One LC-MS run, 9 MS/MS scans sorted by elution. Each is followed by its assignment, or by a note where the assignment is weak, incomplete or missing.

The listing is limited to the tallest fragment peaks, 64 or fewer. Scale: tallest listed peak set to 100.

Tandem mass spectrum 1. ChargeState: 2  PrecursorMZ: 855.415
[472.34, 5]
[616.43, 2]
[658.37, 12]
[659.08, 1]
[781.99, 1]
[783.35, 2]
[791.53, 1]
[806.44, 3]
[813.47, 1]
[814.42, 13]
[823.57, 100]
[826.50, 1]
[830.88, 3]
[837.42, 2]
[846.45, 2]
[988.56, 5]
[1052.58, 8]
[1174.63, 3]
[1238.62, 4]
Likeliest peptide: [+229.1629]-GSLEM[+15.9949]SSDGEPLSR [0.60]
Peak annotations:
472.34 → y4
616.43 → b4
658.37 → y6
846.45 → p-H2O 2+
1052.58 → b8
1238.62 → b10

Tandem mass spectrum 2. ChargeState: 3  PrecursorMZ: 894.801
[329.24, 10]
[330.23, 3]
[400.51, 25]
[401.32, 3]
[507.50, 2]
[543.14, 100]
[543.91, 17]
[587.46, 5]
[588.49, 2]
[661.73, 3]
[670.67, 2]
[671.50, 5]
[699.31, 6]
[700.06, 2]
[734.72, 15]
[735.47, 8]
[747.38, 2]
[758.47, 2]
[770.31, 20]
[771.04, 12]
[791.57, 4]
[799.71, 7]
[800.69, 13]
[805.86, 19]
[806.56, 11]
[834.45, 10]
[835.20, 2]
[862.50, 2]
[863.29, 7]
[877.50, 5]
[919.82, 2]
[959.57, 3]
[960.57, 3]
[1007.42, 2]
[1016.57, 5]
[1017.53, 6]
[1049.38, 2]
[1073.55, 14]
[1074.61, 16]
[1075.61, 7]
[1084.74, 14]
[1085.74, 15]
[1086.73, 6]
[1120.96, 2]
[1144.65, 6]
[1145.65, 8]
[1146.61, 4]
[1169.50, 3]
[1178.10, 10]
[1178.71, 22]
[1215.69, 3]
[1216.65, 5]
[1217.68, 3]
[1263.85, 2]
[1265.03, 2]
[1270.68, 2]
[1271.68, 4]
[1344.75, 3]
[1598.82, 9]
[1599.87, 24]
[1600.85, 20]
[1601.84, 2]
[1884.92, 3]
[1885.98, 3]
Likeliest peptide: [+229.1629]-K[+229.1629]PDLGDPGTGAAAGGGGSSGGLDGPR [0.99]
Peak annotations:
329.24 → y3
400.51 → b3 2+
543.14 → b6 2+
587.46 → b1
588.49 → b1 isotope
670.67 → b9 2+
671.50 → y7
734.72 → b11 2+
758.47 → y8
770.31 → b12 2+
799.71 → b3
805.86 → b13 2+
834.45 → b14 2+
919.82 → b17 2+
959.57 → y11
1016.57 → y12
1073.55 → y13
1084.74 → b6
1144.65 → y14
1178.10 → b23 2+
1215.69 → y15
1598.82 → y20

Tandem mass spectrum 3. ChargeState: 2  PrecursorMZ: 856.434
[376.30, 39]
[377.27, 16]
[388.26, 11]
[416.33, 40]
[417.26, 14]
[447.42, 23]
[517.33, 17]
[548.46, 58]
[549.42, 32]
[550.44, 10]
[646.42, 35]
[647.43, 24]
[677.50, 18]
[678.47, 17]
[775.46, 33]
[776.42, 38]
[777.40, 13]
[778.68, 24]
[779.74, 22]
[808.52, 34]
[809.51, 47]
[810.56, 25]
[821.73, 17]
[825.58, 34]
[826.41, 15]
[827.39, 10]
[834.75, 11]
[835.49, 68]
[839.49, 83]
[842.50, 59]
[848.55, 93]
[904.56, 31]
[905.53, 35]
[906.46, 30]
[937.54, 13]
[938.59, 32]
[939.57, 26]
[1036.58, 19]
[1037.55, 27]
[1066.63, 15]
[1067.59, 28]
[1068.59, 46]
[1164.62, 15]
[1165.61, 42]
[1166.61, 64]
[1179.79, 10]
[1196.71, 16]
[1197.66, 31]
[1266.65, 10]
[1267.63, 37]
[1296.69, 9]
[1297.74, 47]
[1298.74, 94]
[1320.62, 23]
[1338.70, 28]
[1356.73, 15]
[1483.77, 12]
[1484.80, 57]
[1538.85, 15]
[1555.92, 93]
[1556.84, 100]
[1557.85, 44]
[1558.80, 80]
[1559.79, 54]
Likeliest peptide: [+229.1629]-WTEEEMETAK[+229.1629] [0.90]
Peak annotations:
376.30 → y1
388.26 → a1
416.33 → b1
417.26 → b1 isotope
447.42 → y2
517.33 → b2
548.46 → y3
646.42 → b3
677.50 → y4
775.46 → b4
808.52 → y5
904.56 → b5
937.54 → y6
1066.63 → y7
1164.62 → b7
1296.69 → y9

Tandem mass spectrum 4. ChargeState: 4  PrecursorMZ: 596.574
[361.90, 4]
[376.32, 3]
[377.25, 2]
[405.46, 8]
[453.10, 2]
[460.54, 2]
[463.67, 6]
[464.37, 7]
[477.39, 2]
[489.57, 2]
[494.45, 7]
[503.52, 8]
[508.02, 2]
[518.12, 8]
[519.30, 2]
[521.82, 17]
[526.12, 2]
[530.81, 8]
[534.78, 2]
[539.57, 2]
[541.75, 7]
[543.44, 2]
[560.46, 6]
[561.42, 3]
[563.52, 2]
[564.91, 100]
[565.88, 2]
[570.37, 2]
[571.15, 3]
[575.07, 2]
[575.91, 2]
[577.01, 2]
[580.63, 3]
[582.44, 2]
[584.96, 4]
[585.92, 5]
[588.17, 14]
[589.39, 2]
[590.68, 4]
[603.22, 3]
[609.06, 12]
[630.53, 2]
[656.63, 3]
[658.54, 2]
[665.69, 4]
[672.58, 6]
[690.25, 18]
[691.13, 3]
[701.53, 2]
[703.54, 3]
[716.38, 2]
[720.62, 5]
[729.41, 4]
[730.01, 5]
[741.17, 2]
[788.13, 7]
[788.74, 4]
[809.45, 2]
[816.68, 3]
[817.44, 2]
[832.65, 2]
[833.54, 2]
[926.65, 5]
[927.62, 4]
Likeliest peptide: [+229.1629]-EPEHSPVPGGLQPQILHYR [0.99]
Peak annotations:
588.17 → y4
609.06 → b10 2+
690.25 → y12 2+
809.45 → b5
926.65 → y7
927.62 → y7 isotope

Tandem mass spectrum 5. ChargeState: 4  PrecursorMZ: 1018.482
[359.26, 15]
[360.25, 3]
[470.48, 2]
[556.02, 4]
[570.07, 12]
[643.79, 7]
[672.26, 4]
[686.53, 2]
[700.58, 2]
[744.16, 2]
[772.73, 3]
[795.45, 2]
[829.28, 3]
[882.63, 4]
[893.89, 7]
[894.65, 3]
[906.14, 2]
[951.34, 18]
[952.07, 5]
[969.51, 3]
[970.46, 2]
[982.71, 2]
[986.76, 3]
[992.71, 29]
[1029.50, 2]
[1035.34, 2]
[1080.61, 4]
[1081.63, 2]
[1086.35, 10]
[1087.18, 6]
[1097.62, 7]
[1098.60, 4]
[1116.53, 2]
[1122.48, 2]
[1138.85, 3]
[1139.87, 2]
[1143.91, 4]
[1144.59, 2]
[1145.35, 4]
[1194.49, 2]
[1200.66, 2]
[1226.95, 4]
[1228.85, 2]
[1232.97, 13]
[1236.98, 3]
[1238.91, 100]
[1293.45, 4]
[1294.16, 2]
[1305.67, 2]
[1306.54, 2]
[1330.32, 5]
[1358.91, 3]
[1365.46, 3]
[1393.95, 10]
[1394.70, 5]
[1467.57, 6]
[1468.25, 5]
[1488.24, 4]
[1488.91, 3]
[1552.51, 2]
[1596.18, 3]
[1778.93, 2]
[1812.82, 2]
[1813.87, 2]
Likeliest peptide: [+229.1629]-GRPASLAGAQFGGSGLEDRPSSGSWGSGDQSSSSFDPSR [0.99]
Peak annotations:
359.26 → y3
360.25 → y3 isotope
470.48 → b8 2+
570.07 → b10 2+
700.58 → b13 2+
795.45 → y7
882.63 → b7
951.34 → y9-H2O or b18 2+
969.51 → y9
970.46 → y9 isotope
992.71 → b9-H2O
1086.35 → y21 2+
1097.62 → y10
1098.60 → y10 isotope
1138.85 → b10
1139.87 → b10 isotope
1393.95 → y28 2+
1812.82 → y18-H2O
1813.87 → y18-H2O isotope

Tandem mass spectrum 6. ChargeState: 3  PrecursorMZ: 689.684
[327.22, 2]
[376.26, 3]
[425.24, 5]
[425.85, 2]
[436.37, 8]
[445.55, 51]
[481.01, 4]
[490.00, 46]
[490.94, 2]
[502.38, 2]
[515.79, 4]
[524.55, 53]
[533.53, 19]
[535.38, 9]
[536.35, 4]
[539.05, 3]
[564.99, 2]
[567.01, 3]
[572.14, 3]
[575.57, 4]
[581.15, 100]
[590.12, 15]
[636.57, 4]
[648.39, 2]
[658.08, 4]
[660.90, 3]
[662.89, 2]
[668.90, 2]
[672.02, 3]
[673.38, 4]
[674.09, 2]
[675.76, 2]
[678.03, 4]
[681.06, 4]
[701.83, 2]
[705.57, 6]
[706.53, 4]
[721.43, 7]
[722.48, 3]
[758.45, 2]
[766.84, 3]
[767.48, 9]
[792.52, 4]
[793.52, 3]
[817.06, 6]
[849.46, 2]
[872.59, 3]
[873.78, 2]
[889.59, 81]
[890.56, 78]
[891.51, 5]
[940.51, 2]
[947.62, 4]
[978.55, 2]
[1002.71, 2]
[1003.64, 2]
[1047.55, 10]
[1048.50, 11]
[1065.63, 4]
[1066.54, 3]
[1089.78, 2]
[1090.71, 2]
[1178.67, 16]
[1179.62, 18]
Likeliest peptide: [+229.1629]-ENTM[+15.9949]QESLPSGIVNFR [0.99]
Peak annotations:
436.37 → y3
445.55 → y8 2+
490.00 → b6 2+
533.53 → b7 2+
535.38 → y4
581.15 → b8-H2O 2+
590.12 → b8 2+
648.39 → y5
674.09 → y12 2+
705.57 → y6
721.43 → b4
722.48 → b4 isotope
792.52 → y7
849.46 → b5
872.59 → y8-NH3
889.59 → y8
978.55 → b6
1002.71 → y9
1047.55 → b7-H2O
1048.50 → b7-NH3
1065.63 → b7
1066.54 → b7 isotope
1089.78 → y10
1178.67 → b8

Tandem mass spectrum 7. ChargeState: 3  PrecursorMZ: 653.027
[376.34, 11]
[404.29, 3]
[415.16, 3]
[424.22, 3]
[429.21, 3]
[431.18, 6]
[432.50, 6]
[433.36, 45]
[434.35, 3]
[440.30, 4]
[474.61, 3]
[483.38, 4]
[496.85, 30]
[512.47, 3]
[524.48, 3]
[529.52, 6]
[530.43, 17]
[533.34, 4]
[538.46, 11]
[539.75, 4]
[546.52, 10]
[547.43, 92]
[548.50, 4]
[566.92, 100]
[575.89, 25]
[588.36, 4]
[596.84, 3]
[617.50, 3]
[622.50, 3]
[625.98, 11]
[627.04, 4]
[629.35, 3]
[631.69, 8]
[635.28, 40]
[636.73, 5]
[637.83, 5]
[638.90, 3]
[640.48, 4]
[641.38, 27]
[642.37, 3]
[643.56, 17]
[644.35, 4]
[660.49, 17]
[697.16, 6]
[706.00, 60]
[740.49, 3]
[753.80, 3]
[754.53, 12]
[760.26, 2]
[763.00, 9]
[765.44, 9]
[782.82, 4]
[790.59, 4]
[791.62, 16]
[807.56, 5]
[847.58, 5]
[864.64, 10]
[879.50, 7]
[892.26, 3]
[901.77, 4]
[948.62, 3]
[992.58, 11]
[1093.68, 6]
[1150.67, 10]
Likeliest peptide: [+229.1629]-M[+15.9949]M[+15.9949]QINLTGFLNGK[+229.1629] [0.99]
Peak annotations:
376.34 → y1
404.29 → y5 2+
433.36 → y2
434.35 → y2 isotope
483.38 → y7 2+
496.85 → b6 2+
530.43 → y3-NH3
538.46 → b7-H2O 2+
547.43 → y3
548.50 → y3 isotope
566.92 → b8-H2O 2+
575.89 → b8 2+
635.28 → b3-NH3
643.56 → y4-NH3
660.49 → y4
706.00 → b10 2+
763.00 → b11 2+
765.44 → b4
791.62 → b12 2+
807.56 → y5
847.58 → y6-NH3
864.64 → y6
879.50 → b5
948.62 → y7-NH3
992.58 → b6
1093.68 → b7
1150.67 → b8

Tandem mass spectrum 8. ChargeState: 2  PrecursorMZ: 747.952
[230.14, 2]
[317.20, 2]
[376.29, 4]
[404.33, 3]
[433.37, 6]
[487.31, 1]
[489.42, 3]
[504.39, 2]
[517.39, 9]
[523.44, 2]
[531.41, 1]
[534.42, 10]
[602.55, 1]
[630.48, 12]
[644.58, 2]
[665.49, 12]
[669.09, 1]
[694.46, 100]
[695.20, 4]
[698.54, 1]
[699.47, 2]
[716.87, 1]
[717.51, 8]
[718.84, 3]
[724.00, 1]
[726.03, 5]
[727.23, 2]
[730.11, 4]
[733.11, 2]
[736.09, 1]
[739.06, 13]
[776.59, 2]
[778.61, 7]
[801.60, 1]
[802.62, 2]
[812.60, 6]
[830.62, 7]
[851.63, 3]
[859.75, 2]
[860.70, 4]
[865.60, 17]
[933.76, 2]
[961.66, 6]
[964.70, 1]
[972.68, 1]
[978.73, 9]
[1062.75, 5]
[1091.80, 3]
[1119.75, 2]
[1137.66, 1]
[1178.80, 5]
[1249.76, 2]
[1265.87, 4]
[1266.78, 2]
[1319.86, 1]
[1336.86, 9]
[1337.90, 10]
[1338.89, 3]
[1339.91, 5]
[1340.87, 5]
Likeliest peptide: [+229.1629]-SSLLSLMTGK[+229.1629] [0.99]
Peak annotations:
404.33 → b2
433.37 → y2
489.42 → a3
517.39 → b3
534.42 → y3
630.48 → b4
665.49 → y4
717.51 → b5
739.06 → p-H2O 2+
778.61 → y5
812.60 → b6-H2O
830.62 → b6
865.60 → y6
978.73 → y7
1062.75 → b8
1091.80 → y8
1119.75 → b9
1178.80 → y9

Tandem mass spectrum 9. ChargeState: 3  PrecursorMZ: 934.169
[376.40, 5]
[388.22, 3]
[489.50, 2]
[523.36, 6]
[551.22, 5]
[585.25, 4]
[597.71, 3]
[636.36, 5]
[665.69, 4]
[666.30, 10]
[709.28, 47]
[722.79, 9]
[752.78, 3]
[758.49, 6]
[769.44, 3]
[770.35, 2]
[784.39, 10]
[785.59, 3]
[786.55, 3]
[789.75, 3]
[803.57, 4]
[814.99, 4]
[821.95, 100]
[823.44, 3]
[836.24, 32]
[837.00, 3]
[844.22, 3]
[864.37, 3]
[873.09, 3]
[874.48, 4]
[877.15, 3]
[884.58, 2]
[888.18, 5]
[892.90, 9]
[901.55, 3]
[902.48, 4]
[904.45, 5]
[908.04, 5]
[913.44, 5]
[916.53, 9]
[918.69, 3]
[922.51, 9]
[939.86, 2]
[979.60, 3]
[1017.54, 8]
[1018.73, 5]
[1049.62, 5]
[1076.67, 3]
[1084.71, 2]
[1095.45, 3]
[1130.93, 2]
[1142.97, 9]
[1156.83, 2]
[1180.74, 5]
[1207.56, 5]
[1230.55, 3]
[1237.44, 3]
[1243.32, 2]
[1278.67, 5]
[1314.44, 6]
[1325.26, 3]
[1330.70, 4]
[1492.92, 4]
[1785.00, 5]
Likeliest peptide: [+229.1629]-NAVLAAMAEMVLQVLSGDQLEAAAR [0.90]
Peak annotations:
388.22 → y4
666.30 → b11 2+
722.79 → b12 2+
758.49 → y7
769.44 → b6
786.55 → b13 2+
836.24 → b14 2+
892.90 → b15 2+
913.44 → y9-NH3
1017.54 → y10
1018.73 → y10 isotope
1142.97 → b20 2+
1330.70 → b11

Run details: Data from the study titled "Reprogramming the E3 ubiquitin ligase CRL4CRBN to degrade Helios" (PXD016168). The sample derives from Homo sapiens. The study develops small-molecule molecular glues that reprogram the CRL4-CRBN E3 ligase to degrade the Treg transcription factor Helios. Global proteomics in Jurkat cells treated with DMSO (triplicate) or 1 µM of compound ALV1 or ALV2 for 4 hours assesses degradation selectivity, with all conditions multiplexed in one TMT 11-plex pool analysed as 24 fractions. The sample: run type: fraction series; strain: Jurkat; material: cells; health: T-cell acute lymphoblastic leukemia cell line; time: 4 hours; tmt channels: vehicle (DMSO) x3, ALV1 1 µM, ALV2 1 µM; fraction: 18. Proteins were cut into peptides with trypsin. MS/MS on Orbitrap Fusion Lumos, fragmentation by CID. MS2 resolution: low (0.5 m/z tolerance).